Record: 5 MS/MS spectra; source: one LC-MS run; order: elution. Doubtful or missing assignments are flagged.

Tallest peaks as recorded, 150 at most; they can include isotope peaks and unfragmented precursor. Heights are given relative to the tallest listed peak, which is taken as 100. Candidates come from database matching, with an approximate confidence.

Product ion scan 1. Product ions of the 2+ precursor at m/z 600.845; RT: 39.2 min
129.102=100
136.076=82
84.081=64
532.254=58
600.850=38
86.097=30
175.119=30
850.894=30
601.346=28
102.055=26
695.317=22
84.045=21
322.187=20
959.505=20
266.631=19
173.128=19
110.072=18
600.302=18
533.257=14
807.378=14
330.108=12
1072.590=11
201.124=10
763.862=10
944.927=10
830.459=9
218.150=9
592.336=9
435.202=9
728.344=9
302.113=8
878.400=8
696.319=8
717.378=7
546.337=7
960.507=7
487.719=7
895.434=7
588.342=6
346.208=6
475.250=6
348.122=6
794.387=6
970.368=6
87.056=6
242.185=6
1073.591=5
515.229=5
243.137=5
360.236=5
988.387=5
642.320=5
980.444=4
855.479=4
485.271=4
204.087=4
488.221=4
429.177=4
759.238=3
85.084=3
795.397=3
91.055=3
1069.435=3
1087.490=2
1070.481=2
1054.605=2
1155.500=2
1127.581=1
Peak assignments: y2 (218.150), y3 (346.208), y4 (475.250), y5 (588.342), y6 (717.378), y7 (830.459), y8 (959.505), y9 (1072.590), b2 (242.185), b7 (855.479), y1-H2O (129.102), y2-NH3 (201.124), precursor-NH3 2+ (592.336), imm E-H2O (84.045), imm K-NH3 (84.081), imm L/I (86.097), imm E (102.055), imm K-NH3 isotope (85.084), y8 isotope (960.507), y9 isotope (1073.591)
Best match: KLELELEQAK
Assignment confidence: 99%
Modified residues: none
Formula: C53H93N13O18
Monoisotopic mass: 1199.6762 Da
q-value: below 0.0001
Protein's organism: Mus musculus

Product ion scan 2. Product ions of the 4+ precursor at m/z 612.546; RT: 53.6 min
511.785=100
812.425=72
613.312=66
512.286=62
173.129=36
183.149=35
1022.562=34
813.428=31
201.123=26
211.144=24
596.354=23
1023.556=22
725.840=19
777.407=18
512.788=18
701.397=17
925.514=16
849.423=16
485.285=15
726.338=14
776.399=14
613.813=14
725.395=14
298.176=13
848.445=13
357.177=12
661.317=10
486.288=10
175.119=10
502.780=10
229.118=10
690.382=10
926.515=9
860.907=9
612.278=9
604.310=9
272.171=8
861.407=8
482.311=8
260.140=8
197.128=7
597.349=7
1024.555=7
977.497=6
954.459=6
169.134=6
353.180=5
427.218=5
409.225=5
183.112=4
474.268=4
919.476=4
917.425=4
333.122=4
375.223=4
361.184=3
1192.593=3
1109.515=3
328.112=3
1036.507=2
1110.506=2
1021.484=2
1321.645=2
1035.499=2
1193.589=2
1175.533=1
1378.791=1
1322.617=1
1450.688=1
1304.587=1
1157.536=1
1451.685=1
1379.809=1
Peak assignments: y3 (375.223), y8 (977.497), y10 (1192.593), y11 (1321.645), y11 2+ (661.317), y12 (1450.688), y12 2+ (725.840), y15 2+ (860.907), b2 (229.118), b3 (357.177), b16 2+ (849.423), y11-NH3 (1304.587), b11-NH3 (1109.515), a2 (201.123), y12 2+ isotope (726.338), y15 2+ isotope (861.407), y10 isotope (1193.589), y12 isotope (1451.685)
Best match: VEQLGAEGNVEESQKVMDEVEK
Assignment confidence: 90%
Modified residues: none
Formula: C101H167N27O41S
Monoisotopic mass: 2446.1533 Da
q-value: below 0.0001
Protein's organism: Mus musculus
Probable co-eluting peptide: SLPLSEGGPPLR, charge 2, m/z 611.84; its peaks: y1 (175.119), b3 (298.176), y4 (482.311), y6 (596.354), y7 (725.395), y8 (812.425), y9 (925.514), y10 (1022.562)

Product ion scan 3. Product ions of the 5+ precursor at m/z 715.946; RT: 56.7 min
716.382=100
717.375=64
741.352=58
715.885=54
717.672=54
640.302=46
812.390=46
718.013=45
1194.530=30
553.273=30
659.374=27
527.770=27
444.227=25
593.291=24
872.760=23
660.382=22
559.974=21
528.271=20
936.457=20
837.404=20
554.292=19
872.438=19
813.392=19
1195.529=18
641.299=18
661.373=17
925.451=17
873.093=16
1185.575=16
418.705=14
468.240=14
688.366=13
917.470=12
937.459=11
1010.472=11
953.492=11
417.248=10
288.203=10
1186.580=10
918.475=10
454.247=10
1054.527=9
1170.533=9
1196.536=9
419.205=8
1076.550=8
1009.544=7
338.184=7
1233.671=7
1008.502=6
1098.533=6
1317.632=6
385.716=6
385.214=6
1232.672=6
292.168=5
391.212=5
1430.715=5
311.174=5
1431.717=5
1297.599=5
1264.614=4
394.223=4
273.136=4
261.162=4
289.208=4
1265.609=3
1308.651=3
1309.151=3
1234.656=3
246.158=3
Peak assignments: y2 (338.184), y4 (553.273), y5 (640.302), y6 (741.352), y7 (812.390), b8 (917.470), b9 (1054.527), b9 2+ (527.770), b10 (1185.575), b10 2+ (593.291), y12-H2O (1297.599), b11-H2O (1264.614), internal PAAA (311.174), b9 2+ isotope (528.271), y7 isotope (813.392), b8 isotope (918.475), b10 isotope (1186.580), b11-H2O isotope (1265.609)
Best match: [Acetyl]-SYKPNLTAHMPAAALNAGSVHSPSTSMATSSQYR
Assignment confidence: 60%

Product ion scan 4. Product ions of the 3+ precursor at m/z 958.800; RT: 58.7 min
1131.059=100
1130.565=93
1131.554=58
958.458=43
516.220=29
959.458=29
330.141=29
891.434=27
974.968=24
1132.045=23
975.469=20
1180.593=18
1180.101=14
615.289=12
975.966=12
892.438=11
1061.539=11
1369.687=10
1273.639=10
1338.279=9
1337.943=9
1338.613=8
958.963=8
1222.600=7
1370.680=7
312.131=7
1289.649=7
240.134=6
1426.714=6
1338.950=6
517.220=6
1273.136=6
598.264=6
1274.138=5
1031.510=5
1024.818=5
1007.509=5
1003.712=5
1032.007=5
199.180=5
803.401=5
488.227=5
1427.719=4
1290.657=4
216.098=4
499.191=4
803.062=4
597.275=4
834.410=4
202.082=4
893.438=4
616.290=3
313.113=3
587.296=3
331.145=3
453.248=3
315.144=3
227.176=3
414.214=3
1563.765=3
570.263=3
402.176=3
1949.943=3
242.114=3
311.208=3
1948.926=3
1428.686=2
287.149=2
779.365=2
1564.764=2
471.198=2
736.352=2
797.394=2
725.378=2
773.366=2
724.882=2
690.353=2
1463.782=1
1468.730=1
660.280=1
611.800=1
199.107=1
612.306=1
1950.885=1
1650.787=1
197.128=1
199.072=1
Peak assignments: y8 (891.434), y10 (1061.539), y12 (1289.649), y13 (1426.714), y14 (1563.765), y15 (1650.787), y18 (1948.926), y18 2+ (974.968), y19 2+ (1031.510), y21 2+ (1130.565), y22 2+ (1180.101), y23 2+ (1273.136), b2 (202.082), b3 (330.141), b4 (516.220), b5 (615.289), b3-H2O (312.131), b3-NH3 (313.113), b4-NH3 (499.191), b5-H2O (597.275), b5-NH3 (598.264), a4 (488.227), a5 (587.296), internal VP (197.128), internal PT (199.107), internal SQ (216.098), internal QW-CO (287.149), internal QW (315.144), internal SQW (402.176), internal QWV (414.214), b3 isotope (331.145), b4 isotope (517.220), b5 isotope (616.290), y8 isotope (892.438), y8 2nd isotope (893.438), y18 2+ isotope (975.469), y18 2+ 2nd isotope (975.966), y19 2+ isotope (1032.007), y21 2+ isotope (1131.059), y21 2+ 2nd isotope (1131.554), y22 2+ isotope (1180.593), y23 2+ isotope (1273.639), y23 2+ 2nd isotope (1274.138), y12 isotope (1290.657), y13 isotope (1427.719), y14 isotope (1564.764), y18 isotope (1949.943)
Best match: NSQWVPTLPNSSHHLDAVPCSTTINR
Assignment confidence: 90%
Modified residues: none
Formula: C123H192N38O40S
Monoisotopic mass: 2873.3879 Da
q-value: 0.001
Protein's organism: Mus musculus

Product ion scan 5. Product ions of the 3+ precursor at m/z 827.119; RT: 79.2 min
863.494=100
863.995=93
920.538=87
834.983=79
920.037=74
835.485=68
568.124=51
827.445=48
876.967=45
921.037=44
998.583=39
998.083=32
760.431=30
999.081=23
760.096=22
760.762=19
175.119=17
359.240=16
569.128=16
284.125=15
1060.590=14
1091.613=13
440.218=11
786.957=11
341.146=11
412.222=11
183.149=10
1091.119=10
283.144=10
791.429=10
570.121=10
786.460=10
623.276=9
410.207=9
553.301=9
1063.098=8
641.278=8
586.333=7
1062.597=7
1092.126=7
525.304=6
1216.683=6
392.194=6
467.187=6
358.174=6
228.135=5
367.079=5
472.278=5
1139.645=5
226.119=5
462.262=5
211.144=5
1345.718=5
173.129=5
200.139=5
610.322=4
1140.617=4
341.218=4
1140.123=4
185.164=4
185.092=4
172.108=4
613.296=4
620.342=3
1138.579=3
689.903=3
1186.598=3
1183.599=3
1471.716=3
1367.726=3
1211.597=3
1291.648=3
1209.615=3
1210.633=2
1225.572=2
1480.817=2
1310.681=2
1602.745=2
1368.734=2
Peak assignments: y1 (175.119), y3 (359.240), y14 2+ (786.460), y15 2+ (834.983), y16 2+ (863.494), y17 2+ (920.037), y19 2+ (998.083), y20 2+ (1062.597), y21 2+ (1091.119), y22 2+ (1139.645), y22 3+ (760.096), b6-H2O (467.187), b8-H2O (623.276), internal SP (185.092), internal PGE (284.125), internal PGEG (341.146), internal PGEGV (440.218), internal PGEGVL (553.301), y22 3+ isotope (760.431), y22 3+ 2nd isotope (760.762), y14 2+ isotope (786.957), y15 2+ isotope (835.485), y16 2+ isotope (863.995), y17 2+ isotope (920.538), y17 2+ 2nd isotope (921.037), y19 2+ isotope (998.583), y19 2+ 2nd isotope (999.081), y20 2+ isotope (1063.098), y21 2+ isotope (1091.613)
Best match: GGSPGEGVLGPPPPPRPVPFLDALR
Assignment confidence: 90%
Modified residues: none
Formula: C114H179N31O31
Monoisotopic mass: 2478.3383 Da
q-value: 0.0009
Protein's organism: Mus musculus

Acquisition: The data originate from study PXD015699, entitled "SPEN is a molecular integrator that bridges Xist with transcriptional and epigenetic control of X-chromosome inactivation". Species sampled: Mus musculus. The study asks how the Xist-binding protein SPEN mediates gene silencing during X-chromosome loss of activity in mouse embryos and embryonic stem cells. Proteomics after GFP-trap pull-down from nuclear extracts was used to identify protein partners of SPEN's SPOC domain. Recorded for this sample: material: nuclear extract; extract: GFP-trap immunoprecipitate. Digestion of the proteins employed trypsin. The fragmentation method was HCD, and the measurements were made on Q Exactive HF-X.